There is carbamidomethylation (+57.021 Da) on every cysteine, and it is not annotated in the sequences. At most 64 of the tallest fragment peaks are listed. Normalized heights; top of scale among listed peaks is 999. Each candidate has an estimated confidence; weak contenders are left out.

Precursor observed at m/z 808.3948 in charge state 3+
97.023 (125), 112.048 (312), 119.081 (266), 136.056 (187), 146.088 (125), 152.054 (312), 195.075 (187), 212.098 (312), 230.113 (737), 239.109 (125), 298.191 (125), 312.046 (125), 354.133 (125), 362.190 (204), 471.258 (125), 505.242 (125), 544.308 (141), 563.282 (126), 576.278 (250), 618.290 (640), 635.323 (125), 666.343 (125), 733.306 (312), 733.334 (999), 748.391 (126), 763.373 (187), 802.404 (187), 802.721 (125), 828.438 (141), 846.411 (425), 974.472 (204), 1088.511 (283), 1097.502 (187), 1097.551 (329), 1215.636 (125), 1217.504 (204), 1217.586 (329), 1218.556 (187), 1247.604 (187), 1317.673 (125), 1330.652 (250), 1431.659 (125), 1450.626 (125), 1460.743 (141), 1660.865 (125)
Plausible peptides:
* TQTQLQQQHLENQIN(deam)NNSQR - 0.50
* TQTQLQQQHLENQINNN(deam)SQR - 0.25
* TQTQLQQQHLENQINNNSQ(deam)R - 0.15
* something else - 0.10
Localization is not certain.
Protein match: Uncharacterized protein YhhA (yhhA, P0ADX7)
Measured neutral mass: 2422.163 Da
Ions assigned (best match): 230.113 = b2 | 471.258 = QTQL internal | 618.290 = y5 | 733.334 = y6 | 802.404 = p-18^3 | 802.721 = p-17^3 | 828.438 = b7 | 846.411 = y7 | 974.472 = y8 | 1088.511 = y9 | 1097.551 = y18^2 | 1317.673 = b11-18 | 1330.652 = y11

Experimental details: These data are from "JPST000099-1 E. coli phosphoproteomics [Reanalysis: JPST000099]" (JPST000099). Biological source: Escherichia coli. Conditions of this sample: extract: phosphopeptide enrichment. Digest: trypsin. Acquisition instrument: TripleTOF 5600.